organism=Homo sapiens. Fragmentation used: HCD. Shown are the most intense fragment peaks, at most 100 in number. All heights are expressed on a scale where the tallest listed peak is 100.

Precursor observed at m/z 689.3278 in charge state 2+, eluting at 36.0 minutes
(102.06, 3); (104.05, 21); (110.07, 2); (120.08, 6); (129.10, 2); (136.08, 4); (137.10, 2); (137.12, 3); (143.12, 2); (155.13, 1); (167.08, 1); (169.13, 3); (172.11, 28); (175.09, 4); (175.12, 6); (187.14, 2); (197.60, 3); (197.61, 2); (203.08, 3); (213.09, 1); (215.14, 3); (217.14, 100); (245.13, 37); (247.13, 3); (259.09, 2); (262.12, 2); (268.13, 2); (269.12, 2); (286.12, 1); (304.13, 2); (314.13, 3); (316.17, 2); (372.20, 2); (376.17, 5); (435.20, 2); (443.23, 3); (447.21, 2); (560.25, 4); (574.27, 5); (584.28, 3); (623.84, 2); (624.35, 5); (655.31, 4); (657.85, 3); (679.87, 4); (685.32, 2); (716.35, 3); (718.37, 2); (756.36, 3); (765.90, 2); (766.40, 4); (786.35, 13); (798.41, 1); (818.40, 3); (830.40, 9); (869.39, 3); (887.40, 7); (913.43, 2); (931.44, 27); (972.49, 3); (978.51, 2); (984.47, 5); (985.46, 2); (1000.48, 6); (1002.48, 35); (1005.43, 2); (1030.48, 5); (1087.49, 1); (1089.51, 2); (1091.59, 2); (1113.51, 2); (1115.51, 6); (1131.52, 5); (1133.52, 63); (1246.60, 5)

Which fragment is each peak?
y2 = 247.13, y5 = 560.25, y6 = 716.35, y7 = 830.40, y8 = 931.44, y9 = 1002.48, y10 = 1133.52, y11 = 1246.60, b2 = 245.13, b3 = 376.17, b4 = 447.21, b7 = 818.40, b9 = 1030.48, b10 = 1131.52, y8-H2O = 913.43, y9-H2O = 984.47, y9-NH3 = 985.46, y10-H2O = 1115.51, b10-H2O = 1113.51, a2 = 217.14, int(MA-CO) = 175.09, int(TL-CO) = 187.14, int(MA) = 203.08, int(PD) = 213.09, int(TL) = 215.14, int(MAT-H2O) = 286.12, int(MAT) = 304.13, int(PDT) = 314.13, int(IMA) = 316.17, int(TNR) = 372.20, int(ATNR) = 443.23, Imm-M = 104.05

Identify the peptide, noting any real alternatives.
1. MIMATNRPDTLD: 99%

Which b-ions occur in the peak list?
b2, b3, b4, b7, b9 and b10.